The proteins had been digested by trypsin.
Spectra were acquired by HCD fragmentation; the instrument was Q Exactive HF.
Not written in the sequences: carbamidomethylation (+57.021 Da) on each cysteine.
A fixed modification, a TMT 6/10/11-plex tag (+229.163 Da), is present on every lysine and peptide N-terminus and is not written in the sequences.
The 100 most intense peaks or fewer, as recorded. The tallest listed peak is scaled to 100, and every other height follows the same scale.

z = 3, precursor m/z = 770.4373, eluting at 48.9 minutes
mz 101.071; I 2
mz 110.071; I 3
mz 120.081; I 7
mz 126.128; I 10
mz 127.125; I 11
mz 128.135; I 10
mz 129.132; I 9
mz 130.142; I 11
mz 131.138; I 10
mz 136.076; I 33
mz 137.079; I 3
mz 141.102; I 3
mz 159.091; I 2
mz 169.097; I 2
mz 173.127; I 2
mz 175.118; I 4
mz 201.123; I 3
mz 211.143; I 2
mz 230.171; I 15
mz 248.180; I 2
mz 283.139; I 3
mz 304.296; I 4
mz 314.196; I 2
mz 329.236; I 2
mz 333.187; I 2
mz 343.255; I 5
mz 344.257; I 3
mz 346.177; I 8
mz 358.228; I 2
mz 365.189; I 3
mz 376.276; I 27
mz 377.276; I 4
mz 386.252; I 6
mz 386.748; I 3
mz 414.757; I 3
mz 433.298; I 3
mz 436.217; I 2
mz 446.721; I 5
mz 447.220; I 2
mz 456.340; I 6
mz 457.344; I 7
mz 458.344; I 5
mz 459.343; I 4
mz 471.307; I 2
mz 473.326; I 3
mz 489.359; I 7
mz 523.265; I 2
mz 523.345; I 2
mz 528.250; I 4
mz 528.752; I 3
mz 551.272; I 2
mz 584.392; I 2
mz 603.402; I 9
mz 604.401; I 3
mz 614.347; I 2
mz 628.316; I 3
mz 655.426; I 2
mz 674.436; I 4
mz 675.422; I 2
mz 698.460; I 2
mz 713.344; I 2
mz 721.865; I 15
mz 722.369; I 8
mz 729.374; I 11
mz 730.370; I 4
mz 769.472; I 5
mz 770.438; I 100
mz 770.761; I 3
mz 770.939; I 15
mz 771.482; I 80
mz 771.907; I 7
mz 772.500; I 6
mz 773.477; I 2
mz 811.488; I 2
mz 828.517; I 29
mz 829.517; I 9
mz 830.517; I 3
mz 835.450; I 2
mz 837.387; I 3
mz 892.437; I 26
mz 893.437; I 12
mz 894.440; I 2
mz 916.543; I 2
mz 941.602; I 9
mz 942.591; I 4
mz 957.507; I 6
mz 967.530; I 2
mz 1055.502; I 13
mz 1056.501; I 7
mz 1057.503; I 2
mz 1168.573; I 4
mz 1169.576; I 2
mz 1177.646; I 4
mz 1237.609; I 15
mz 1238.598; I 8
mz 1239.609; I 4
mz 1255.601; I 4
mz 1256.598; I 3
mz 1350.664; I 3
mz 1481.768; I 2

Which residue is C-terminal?
K (lysine).

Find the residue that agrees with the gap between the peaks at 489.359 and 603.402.
Peak-to-peak difference 114.043; matches asparagine (N), residue mass 114.043.

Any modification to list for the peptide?
None to report.

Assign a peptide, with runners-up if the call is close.
QQQDYYLSILGPANIK - very strong, 99%

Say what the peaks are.
parent+++ at 770.44, Imm-Y at 136.08, y6+ at 828.52, y1+ at 376.28, b5+ at 892.44, b8-H2O+ at 1237.61, tag ion at 230.17, b6+ at 1055.50, b5+ isotope at 893.44, reporter ion at 130.14, reporter ion at 127.13, b4+ at 729.37, reporter ion at 131.14, reporter ion at 128.14, reporter ion at 126.13, y7+ at 941.60, y6+ isotope at 829.52, y3+ at 603.40, reporter ion at 129.13, b6+ isotope at 1056.50, y2+ at 489.36, y5++ at 386.25, y4+ at 674.44, b8+ at 1255.60, y1+ isotope at 377.28, b7+ at 1168.57, PAN internal at 283.14, LS internal at 201.12, b8+ isotope at 1256.60, Imm-Y isotope at 137.08, b9-H2O+ at 1350.66, y6+ 2nd isotope at 830.52, y3+ isotope at 604.40, PA-CO internal at 141.10, y6++ at 414.76, PA internal at 169.10, LS-CO internal at 173.13, Imm-Q at 101.07, y7++ at 471.31, b7+ isotope at 1169.58, b5+ 2nd isotope at 894.44, b6+ 2nd isotope at 1057.50, b3+ at 614.35, b1+ at 358.23, y15-H2O++ at 967.53, y6-NH3+ at 811.49, b10+ at 1481.77

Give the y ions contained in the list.
y1, y2, y3, y4, y5, y6 and y7.

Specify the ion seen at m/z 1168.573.
m/z 1168.573 is due to b7+, that is, the first 7 residues (QQQDYYL), charge 1+.

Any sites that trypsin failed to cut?
There are none.

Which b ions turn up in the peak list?
b1, b3, b4, b5, b6, b7, b8 and b10.